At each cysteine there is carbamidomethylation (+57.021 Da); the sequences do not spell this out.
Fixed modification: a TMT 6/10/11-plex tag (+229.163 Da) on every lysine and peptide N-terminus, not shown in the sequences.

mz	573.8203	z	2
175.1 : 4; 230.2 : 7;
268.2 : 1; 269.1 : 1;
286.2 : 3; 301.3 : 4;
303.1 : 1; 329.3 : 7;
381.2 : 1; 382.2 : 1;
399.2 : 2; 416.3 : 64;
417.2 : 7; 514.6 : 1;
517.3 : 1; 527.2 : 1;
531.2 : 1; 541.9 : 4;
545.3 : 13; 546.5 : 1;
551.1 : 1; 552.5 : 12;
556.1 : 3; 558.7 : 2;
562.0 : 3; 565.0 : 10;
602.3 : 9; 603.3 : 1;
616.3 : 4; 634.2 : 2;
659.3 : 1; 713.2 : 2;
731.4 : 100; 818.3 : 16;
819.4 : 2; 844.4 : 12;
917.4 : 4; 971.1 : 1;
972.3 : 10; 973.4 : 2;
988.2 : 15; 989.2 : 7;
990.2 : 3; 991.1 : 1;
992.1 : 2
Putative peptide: VSEADIQR - 0.99
Elemental formula: C45[13C]4H84N13[15N]O17
Calculated mass: 1145.6243 Da
Backbone bonds with an ion: 6 of 7
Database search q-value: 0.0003
Measured neutral mass: 1145.626 Da
Residues the ladder does not order: D5-I6
Identified fragments:
- 175.1: y1+
- 303.1: y2+
- 602.3: y5+
- 731.4: y6+
- 818.3: y7+
- 329.3: b1+
- 545.3: b3+
- 616.3: b4+
- 844.4: b6+
- 286.2: y2-NH3+
- 301.3: a1+
- 416.3: b2+ or y3+
- 565.0: precursor-H2O++
- 546.5: b3+ M+1
- 603.3: y5+ M+1
- 819.4: y7+ M+1

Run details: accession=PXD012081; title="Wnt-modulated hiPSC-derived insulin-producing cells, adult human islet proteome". The specimen is from Homo sapiens. Sample details: run type: fraction series; material: hiPSC-derived pancreatic endocrine cells and adult pancreatic islets (mixed in TMT pool); extract: basic pH reversed-phase peptide fraction. The sample was digested using trypsin. Instrument: Orbitrap Fusion; fragmentation: CID. MS2 resolution: low (0.5 m/z tolerance).